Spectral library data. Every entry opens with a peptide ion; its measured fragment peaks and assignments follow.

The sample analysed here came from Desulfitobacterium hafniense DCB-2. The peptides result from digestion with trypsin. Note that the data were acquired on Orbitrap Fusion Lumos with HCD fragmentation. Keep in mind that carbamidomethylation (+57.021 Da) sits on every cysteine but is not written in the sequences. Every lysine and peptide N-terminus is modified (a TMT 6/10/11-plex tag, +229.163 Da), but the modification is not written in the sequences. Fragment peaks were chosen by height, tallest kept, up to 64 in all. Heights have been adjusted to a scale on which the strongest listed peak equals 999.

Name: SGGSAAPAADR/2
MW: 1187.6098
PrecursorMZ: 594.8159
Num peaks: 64
112.088 40 R-NH3 immonium
115.087 36
116.071 133
141.103 81 AP-CO internal
146.082 29
158.057 47
158.093 110 y1-NH3+
169.098 146 AP internal
175.120 999 y1+
176.161 43
178.253 212
188.161 34
230.171 298 cleaved tag
230.178 32
240.135 150 AAP internal
255.110 52
273.121 137 y2-NH3+
289.209 74 a1+
290.147 44 y2+
295.162 28
309.156 27
317.204 123 b1+
330.682 60
344.158 136 y3-NH3+
345.697 26
355.163 139 PAAD internal
361.185 46 y3+
372.190 29
373.173 28
374.224 37 b2+
414.725 42
415.196 31 y4-NH3+
431.248 81 b3+
450.200 28
469.243 115
490.285 59 a4+
495.223 30
512.248 234 y5-NH3+
518.280 185 b4+
529.275 219 y5+
561.322 169 a5+
579.810 36
585.809 97 precursor-H2O++
589.317 540 b5+
600.313 82 y6+
614.344 33
632.360 116 a6+
642.349 35 b6-H2O+
660.354 824 b6+
671.348 38 y7+
800.450 35 a8+
815.402 82 y9+
828.444 184 b8+
856.378 30
872.424 235 y10+
899.483 58 b9+
959.456 268
1013.473 89
1014.506 217 b10+
1016.481 57
1030.493 523
1031.493 685
1033.502 301
1034.501 466
Probability: 0.99

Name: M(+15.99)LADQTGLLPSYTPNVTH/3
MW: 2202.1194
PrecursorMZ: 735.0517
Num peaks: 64
110.072 463 H immonium
116.071 94
136.076 212 Y immonium
156.077 420 y1+
157.098 241 PS-CO internal
167.082 161 PS-H2O internal
178.253 593
178.258 91
184.109 122 PN-CO internal
185.093 204 PS internal
212.104 673 PN internal
224.104 113
230.171 516 cleaved tag
239.115 129 y2-H2O+
257.126 297 y2+
311.173 267 PNV internal
313.209 118
327.131 100
329.241 115
330.146 81 PSY-H2O internal
338.683 151
348.157 139 PSY internal
376.278 235
377.208 276 b1+
394.210 105
412.221 264 TPNV internal
426.293 118 b2-CH4SO+
444.231 398
444.304 78
449.205 177 PSYT internal
453.235 82
472.742 147
473.295 78
473.332 171
490.294 246 b2+
497.331 146 b3-CH4SO+
561.330 474 b3+
567.291 596 y5+
583.121 82
612.359 453 b4-CH4SO+
614.821 130
644.318 94
668.340 122 y6+
676.358 447 b4+
693.379 81
703.430 95
728.385 134
740.416 170 b5-CH4SO+
804.416 171 b5+
841.468 89 b6-CH4SO+
854.462 92
898.487 494 b7-CH4SO+
900.425 78 y8-H2O+
918.441 122 y8+
962.486 999 b7+
972.504 78
983.577 236
1011.570 265 b8-CH4SO+
1015.489 266 y9+
1048.569 109
1075.570 354 b8+
1124.659 113 b9-CH4SO+
1159.562 83
1847.938 77 b15+
Probability: 0.99

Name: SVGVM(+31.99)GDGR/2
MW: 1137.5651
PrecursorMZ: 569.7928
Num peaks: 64
112.087 76 R-NH3 immonium
115.087 36
116.071 85
136.043 44
157.109 36 y1-H2O+
158.093 200 y1-NH3+
172.109 28
173.093 40
173.150 31
175.120 250 y1+
175.157 34
178.249 64
178.255 187
186.153 28
188.161 46
197.104 24
215.115 72 y2-NH3+
230.171 399 cleaved tag
230.179 34
232.141 999 y2+
273.121 24
273.214 95
289.209 64 a1+
312.131 24
317.204 216 b1+
320.129 62 GVM(+31.99) internal
336.088 84 M(+31.99)GD internal
365.240 64
369.153 33
388.278 61 a2+
393.108 25 M(+31.99)GDG internal
393.234 33
404.190 50 y4+
416.272 114 b2+
473.294 249 b3+
491.191 28
502.264 56
506.260 321
528.306 52
534.261 121
537.817 27
544.368 102 a4+
550.196 49 y5-NH3+
556.300 28
560.787 40 precursor-H2O++
572.362 193 b4+
723.309 71 y7+
735.394 90 b5+
759.423 34
792.416 32 b6+
822.379 109 y8+
835.456 62
837.402 45
853.386 34
854.383 46
907.441 404 b7+
909.408 123
911.414 28
912.398 33
963.430 47
964.449 25
966.430 26
980.448 364
984.455 201
Probability: 0.90

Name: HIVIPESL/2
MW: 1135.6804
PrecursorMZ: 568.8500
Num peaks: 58
110.072 14 H immonium
132.103 124 y1+
136.076 12
169.134 13
173.129 71
173.150 18
175.157 10
176.160 29
178.248 12
178.255 36
199.072 22 ES-H2O internal
199.109 315 PE-CO internal
201.124 40 y2-H2O+
211.145 12 IP internal
217.083 14 ES internal
219.135 171 y2+
227.104 428 PE internal
230.171 191 cleaved tag
240.661 31
276.198 71
286.141 11
290.196 53
293.187 14
296.125 57 PES-H2O internal
312.157 33
314.136 180 PES internal
330.167 35 y3-H2O+
332.147 19
332.741 11
339.236 89 a1+
340.188 12 IPE internal
346.738 26 b4++
348.178 17 y3+
367.231 615 b1+
376.278 40
409.210 10
427.220 69 y4-H2O+
445.231 127 y4+
452.321 86 a2+
475.347 24
479.332 34
480.315 779 b2+
497.342 11
531.336 24
535.394 12
551.389 81 a3+
572.400 72
578.400 34
579.384 999 b3+
644.421 41
664.473 94 a4+
692.468 430 b4+
842.485 14
890.568 11 a6+
906.483 10
918.563 32 b6+
970.543 15
1034.541 16
Probability: 0.99

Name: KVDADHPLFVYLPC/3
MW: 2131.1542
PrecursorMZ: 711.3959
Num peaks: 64
110.072 122 H immonium
113.453 36
120.081 36 F immonium
136.076 141 Y immonium
155.890 35
155.951 36
178.248 144
178.255 324
179.049 391 y1+
179.903 38
183.150 151 PL-CO internal
194.011 38
195.990 35
211.145 90 PL internal
217.007 37
230.171 510 cleaved tag
230.179 60
235.120 63 HP internal
267.452 40
272.598 35
276.091 47
276.102 999 y2+
281.776 36
295.970 43
297.392 38
315.261 242
343.255 266
358.213 66 PLF internal
375.555 147
376.277 55
401.265 38 b3++
407.906 91
435.937 49
436.269 286
436.786 58 b4++
445.601 62
445.936 200
468.853 38
485.292 73 b5-H2O++
494.299 674 b5++
494.624 54
494.958 109
507.322 133
525.333 78
548.831 135
553.822 43 b6-H2O++
561.361 37
562.829 728 b6++
611.357 162 b7++
653.900 116
654.404 121
667.897 293 b8++
700.022 39
727.433 144
741.431 209 b9++
755.928 39
790.967 102 b10++
801.524 96 b3+
910.766 41
987.588 221 b5+
1124.645 117 b6+
1341.179 38
1380.546 42
1549.819 42
Probability: 0.99